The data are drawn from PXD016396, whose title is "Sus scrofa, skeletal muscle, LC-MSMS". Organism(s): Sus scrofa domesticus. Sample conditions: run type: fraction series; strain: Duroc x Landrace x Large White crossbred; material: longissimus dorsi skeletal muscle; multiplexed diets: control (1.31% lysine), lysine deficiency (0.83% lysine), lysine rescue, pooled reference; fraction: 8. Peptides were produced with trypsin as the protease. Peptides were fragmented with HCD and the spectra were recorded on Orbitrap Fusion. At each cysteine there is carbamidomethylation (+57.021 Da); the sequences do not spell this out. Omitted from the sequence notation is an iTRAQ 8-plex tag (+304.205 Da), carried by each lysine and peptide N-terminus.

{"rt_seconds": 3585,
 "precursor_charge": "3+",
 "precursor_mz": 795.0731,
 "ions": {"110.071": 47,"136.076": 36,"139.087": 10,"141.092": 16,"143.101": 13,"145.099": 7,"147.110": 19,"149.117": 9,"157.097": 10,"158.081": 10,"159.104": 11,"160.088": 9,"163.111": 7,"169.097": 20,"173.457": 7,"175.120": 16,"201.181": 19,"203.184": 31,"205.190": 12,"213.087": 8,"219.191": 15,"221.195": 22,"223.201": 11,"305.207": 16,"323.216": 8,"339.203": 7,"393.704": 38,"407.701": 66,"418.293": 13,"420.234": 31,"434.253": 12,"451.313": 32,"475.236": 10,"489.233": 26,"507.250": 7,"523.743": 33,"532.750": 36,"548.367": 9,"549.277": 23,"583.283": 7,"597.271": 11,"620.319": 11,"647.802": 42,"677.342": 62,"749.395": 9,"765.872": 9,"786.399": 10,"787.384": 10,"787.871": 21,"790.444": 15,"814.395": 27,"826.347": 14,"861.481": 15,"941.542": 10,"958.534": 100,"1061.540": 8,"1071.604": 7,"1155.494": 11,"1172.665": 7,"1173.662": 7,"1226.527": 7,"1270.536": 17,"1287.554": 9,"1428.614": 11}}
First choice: EDAGHYSFTIPALGLSTSGR [firm]
Molecular formula: C98[13C]7H163N28[15N]O34
Monoisotopic mass: 2382.2122 Da
Share of listed intensity explained: 55%
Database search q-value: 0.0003
Precursor neutral mass: 2382.197 Da
Order taken from the database: L13-L15, S16-T17, S18-G19
Interpreted peaks: 175.120 [y1 +R] | 160.088 [y3++ +SG] | 507.250 [y5 +ST] | 790.444 [y8 +LGL] | 861.481 [y9 +A] | 958.534 [y10 +P] | 1071.604 [y11 +I] | 1172.665 [y12 +T] | 434.253 [b1 +E] | 549.277 [b2 +D] | 620.319 [b3 +A] | 677.342 [b4 +G] | 814.395 [b5 +H] | 407.701 [b5++] | 489.233 [b6++ +Y] | 532.750 [b7++ +S] | 523.743 [b7-H2O++] | 597.271 [b8-H2O++] | 647.802 [b9-H2O++] | 786.399 [a5] | 169.097 [int(PA)] | 339.203 [int(PALG)] | 110.071 [immonium H] | 136.076 [immonium Y] | 1173.662 [y12 isotope]